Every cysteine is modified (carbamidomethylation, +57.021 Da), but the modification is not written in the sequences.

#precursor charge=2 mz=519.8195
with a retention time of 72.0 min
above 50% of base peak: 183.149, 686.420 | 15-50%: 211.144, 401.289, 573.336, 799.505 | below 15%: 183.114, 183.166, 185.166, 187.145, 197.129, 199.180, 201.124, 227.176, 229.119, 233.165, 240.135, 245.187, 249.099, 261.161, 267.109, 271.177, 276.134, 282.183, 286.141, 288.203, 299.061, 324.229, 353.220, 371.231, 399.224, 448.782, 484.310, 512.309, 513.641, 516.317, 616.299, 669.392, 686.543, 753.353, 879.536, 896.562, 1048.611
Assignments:
* 288.203 = y(2) +LR
* 401.289 = y(3) +L
* 516.317 = y(4) +D
* 573.336 = y(5) +G
* 686.420 = y(6) +L
* 799.505 = y(7) +L
* 896.562 = y(8) +P
* 448.782 = y(8)++
* 240.135 = b(3) +AAP
* 353.220 = b(4) +L
* 271.177 = y(2)-NH3
* 669.392 = y(6)-NH3
* 879.536 = y(8)-NH3
* 183.149 = internal PL-CO
* 199.180 = internal LL-CO
* 201.124 = internal DL-CO
* 211.144 = internal PL
* 227.176 = internal LL
* 229.119 = internal DL
* 282.183 = internal APL
* 286.141 = internal LGD
* 324.229 = internal PLL
* 399.224 = internal LLGD
Call: AAPLLGDLLR (very strong, 99%)
PTMs: none | Molecular formula: C47H83N13O13 | Intensity explained: 89% | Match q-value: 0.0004 | Cleavage: one end was not made by the enzyme | Residues whose order the peaks leave open: L9-R10

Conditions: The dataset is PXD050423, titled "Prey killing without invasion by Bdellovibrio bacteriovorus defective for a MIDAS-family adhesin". Proteomics of empty E. coli prey bdelloplasts left after predation by a Bdellovibrio bacteriovorus mutant lacking the MIDAS adhesin gene bd0875. The aim was to show that predator proteins secreted during failed invasion remain in the dead prey. A single enriched sample was analysed. Sample conditions: organism: Escherichia coli prey with Bdellovibrio bacteriovorus predator; strain: B. bacteriovorus HD100 Δbd0875 on E. coli S17-1; material: empty bdelloplasts enriched by Percoll gradient; genotype: predator deletion of bd0875 (MIDAS adhesin). Digestion protease: trypsin. Acquisition details: instrument Q Exactive, fragmentation HCD.